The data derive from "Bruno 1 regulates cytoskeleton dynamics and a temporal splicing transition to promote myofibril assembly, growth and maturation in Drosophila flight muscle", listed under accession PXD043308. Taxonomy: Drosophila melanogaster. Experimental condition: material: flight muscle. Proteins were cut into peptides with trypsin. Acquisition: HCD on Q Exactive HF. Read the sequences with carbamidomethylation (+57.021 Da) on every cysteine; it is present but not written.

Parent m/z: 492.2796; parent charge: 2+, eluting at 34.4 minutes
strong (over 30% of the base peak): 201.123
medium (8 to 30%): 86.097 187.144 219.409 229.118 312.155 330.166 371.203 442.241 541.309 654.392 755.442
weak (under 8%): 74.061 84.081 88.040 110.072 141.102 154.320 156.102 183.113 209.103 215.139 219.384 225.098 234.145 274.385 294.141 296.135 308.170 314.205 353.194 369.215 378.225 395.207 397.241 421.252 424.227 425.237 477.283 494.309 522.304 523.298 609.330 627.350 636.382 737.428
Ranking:
1) DITLVAHSK [99%]
Modifications: none
Formula: C43H74N12O14
Error: -0.1 ppm
Backbone bonds with an ion: 6 of 8
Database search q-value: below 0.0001
From protein: Pyruvate dehydrogenase E1 component subunit beta, mitochondrial (Pdhb, Q7K5K3)
Protein positions: 232-240
Taxon: Drosophila melanogaster
Measured neutral mass: 982.545 Da
Order taken from the database: D1-I2, S8-K9
Peak annotations: 234.145 [y2], 371.203 [y3], 442.241 [y4], 541.309 [y5], 654.392 [y6], 755.442 [y7], 378.225 [y7++], 229.118 [b2], 330.166 [b3], 353.194 [y3-H2O], 424.227 [y4-H2O], 523.298 [y5-H2O], 636.382 [y6-H2O], 737.428 [y7-H2O], 369.215 [y7-H2O++], 312.155 [b3-H2O], 425.237 [b4-H2O], 88.040 [a1], 201.123 [a2], 187.144 [int IT-CO], 209.103 [int AH], 215.139 [int IT], 225.098 [int HS], 296.135 [int AHS], 308.170 [int VAH], 314.205 [int TLV], 74.061 [imm T], 84.081 [imm K-NH3], 86.097 [imm L/I], 110.072 [imm H]